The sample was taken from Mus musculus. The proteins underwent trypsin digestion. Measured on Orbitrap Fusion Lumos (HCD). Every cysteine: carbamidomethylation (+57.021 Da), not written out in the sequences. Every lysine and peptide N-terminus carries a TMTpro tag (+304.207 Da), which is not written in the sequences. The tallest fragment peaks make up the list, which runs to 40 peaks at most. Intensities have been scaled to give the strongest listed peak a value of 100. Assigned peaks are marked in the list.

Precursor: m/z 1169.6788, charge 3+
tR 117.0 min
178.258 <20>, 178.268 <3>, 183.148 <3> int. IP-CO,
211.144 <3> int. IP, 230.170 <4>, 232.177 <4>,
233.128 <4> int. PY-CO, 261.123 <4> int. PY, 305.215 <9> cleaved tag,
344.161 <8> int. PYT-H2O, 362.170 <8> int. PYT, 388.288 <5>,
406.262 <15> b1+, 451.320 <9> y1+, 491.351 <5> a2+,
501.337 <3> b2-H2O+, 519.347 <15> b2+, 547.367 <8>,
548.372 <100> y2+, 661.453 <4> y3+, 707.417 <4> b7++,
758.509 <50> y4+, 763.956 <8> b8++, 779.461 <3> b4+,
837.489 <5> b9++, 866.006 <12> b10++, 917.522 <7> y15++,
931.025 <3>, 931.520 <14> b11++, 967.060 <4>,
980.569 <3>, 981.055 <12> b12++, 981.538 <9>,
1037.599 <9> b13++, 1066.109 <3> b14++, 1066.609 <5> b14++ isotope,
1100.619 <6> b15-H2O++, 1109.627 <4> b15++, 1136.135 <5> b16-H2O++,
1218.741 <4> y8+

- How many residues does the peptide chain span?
  24 residues in total.

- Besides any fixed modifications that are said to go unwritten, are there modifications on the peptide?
  Negative.

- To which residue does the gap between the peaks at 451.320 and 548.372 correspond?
  Peak-to-peak difference 97.052; matches proline (P), residue mass 97.053.

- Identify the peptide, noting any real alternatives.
  TIPYSDKLFGMVLGSAPYTVPLPK (confidence 99%)

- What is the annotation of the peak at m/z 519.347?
  At m/z 519.347 the ion is b2+, which denotes the first 2 residues (TI), charge 1+.